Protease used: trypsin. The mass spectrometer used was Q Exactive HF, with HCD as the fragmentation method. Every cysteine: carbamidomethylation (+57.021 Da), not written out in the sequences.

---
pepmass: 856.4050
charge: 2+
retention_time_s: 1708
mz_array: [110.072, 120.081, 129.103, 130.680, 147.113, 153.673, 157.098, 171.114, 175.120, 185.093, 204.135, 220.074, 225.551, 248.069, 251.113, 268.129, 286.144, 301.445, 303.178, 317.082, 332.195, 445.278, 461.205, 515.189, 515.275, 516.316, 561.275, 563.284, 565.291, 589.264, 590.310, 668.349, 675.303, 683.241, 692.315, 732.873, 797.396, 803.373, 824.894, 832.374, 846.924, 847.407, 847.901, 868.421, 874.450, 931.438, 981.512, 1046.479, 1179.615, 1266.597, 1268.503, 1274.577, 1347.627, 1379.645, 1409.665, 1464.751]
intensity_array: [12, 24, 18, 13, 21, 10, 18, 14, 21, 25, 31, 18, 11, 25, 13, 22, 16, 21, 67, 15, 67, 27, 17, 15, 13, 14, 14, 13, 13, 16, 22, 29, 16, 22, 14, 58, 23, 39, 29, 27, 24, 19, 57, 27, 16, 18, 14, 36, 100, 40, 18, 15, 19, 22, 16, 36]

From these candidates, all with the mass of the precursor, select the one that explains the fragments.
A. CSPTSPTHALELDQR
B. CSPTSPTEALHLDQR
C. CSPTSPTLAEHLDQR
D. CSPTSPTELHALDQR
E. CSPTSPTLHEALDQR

The answer is C. b and y ions that find a matching peak: 8 for A, 9 for B, 11 for C, 8 for D and 9 for E.

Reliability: 99%
Peak assignments:
H immonium 110.072
y1+ 175.120
a2+ 220.074
b2+ 248.069
y2+ 303.178
b5-H2O+ 515.189
y10++ 590.310
y5+ 668.349
y13++ 732.873
y6+ 797.396
parent-H2O++ 847.407
parent-NH3++ 847.901
y7+ 868.421
y8+ 981.512
y10+ 1179.615
y13+ 1464.751